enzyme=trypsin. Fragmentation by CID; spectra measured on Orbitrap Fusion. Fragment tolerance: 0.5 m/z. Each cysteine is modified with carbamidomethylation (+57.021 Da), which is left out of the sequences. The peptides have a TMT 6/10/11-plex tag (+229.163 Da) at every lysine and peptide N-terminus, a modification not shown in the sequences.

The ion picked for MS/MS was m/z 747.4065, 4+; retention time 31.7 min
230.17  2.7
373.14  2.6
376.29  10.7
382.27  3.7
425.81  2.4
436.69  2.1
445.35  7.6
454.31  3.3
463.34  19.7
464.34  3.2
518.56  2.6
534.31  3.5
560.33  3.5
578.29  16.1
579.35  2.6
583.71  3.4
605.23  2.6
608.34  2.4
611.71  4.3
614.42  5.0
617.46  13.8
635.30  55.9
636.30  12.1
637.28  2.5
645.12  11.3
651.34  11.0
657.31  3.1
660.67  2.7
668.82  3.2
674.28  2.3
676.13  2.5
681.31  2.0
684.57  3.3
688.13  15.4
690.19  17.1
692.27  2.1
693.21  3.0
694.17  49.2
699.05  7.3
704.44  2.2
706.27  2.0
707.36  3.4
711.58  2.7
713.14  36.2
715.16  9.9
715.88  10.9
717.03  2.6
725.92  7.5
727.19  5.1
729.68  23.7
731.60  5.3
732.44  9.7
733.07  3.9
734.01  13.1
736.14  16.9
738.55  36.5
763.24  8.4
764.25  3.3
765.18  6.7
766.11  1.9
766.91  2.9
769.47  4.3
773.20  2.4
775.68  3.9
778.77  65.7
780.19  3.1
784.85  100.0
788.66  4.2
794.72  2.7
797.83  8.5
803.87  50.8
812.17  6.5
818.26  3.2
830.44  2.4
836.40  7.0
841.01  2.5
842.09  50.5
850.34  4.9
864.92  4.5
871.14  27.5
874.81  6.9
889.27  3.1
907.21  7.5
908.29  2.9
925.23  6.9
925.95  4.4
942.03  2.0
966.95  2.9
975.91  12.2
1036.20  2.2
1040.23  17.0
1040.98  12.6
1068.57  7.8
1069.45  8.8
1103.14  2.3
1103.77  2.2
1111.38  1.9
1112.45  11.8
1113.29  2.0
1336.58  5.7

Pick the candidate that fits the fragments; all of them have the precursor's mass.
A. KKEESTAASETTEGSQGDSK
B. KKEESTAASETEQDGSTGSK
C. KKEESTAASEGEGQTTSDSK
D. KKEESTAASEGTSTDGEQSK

Result: A, KKEESTAASETTEGSQGDSK.

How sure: confident
Peaks accounted for: y1 at 376.29; y2 at 463.34; y2 M+1 at 464.34; y3 at 578.29; y3 M+1 at 579.35; b11+++ or y4-H2O at 617.46; y4 at 635.30; y4 M+1 at 636.30; b12+++ at 651.34; b13+++ at 694.17; b14+++ at 713.14; y5 or y13++ at 763.24; b16+++ at 784.85; b17+++ at 803.87; b18+++ at 842.09; y6 at 850.34; b19+++ at 871.14; b12++ at 975.91; b13++ at 1040.98; b14++ at 1069.45; b15++ at 1112.45